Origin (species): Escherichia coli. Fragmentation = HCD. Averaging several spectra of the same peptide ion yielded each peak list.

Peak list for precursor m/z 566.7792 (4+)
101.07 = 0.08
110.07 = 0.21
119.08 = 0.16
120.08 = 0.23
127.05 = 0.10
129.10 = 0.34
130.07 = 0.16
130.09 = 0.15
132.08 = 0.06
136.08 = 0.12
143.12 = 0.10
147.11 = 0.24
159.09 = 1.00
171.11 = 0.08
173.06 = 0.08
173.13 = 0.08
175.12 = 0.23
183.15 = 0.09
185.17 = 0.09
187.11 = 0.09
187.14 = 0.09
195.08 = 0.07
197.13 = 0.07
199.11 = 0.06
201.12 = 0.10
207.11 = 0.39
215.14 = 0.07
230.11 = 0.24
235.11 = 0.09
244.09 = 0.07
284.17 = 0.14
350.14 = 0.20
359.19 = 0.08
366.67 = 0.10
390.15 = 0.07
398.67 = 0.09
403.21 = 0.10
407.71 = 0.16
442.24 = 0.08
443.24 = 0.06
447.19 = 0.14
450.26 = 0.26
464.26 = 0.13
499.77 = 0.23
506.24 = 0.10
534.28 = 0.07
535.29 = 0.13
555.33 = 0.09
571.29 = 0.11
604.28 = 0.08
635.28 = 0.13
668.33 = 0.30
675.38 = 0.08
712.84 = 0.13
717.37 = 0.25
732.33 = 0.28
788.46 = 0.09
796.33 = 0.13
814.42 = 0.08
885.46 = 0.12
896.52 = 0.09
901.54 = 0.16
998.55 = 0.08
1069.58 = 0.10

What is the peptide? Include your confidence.
ITIHHDPIAAVNWPEM(ox)TM(ox)R
Confidence in the match: 0.99

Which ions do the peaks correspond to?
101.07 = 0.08 none
110.07 = 0.21 immonium H
119.08 = 0.16 none
120.08 = 0.23 none
127.05 = 0.10 none
129.10 = 0.34 none
130.07 = 0.16 none
130.09 = 0.15 none
132.08 = 0.06 none
136.08 = 0.12 none
143.12 = 0.10 none
147.11 = 0.24 none
159.09 = 1.00 immonium W
171.11 = 0.08 none
173.06 = 0.08 none
173.13 = 0.08 none
175.12 = 0.23 y1
183.15 = 0.09 none
185.17 = 0.09 none
187.11 = 0.09 none
187.14 = 0.09 a2
195.08 = 0.07 none
197.13 = 0.07 b2-H2O
199.11 = 0.06 none
201.12 = 0.10 none
207.11 = 0.39 none
215.14 = 0.07 b2
230.11 = 0.24 none
235.11 = 0.09 none
244.09 = 0.07 none
284.17 = 0.14 none
350.14 = 0.20 none
359.19 = 0.08 b6^2
366.67 = 0.10 y6-CH4SO^2
390.15 = 0.07 y6-NH3^2
398.67 = 0.09 y6^2
403.21 = 0.10 none
407.71 = 0.16 b7^2
442.24 = 0.08 none
443.24 = 0.06 none
447.19 = 0.14 none
450.26 = 0.26 none
464.26 = 0.13 b8^2
499.77 = 0.23 b9^2
506.24 = 0.10 y4-CH4SO
534.28 = 0.07 none
535.29 = 0.13 b10^2
555.33 = 0.09 none
571.29 = 0.11 none
604.28 = 0.08 none
635.28 = 0.13 y5-CH4SO
668.33 = 0.30 none
675.38 = 0.08 none
712.84 = 0.13 none
717.37 = 0.25 b6
732.33 = 0.28 y6-CH4SO
788.46 = 0.09 none
796.33 = 0.13 y6
814.42 = 0.08 b7
885.46 = 0.12 none
896.52 = 0.09 none
901.54 = 0.16 none
998.55 = 0.08 b9
1069.58 = 0.10 b10

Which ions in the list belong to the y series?
y1 and y6.

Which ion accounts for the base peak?
The ion at m/z 159.09 is immonium W, corresponding to the immonium ion of tryptophan.

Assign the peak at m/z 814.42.
m/z 814.42, ion b7, the first 7 residues (ITIHHDP), charge 1+.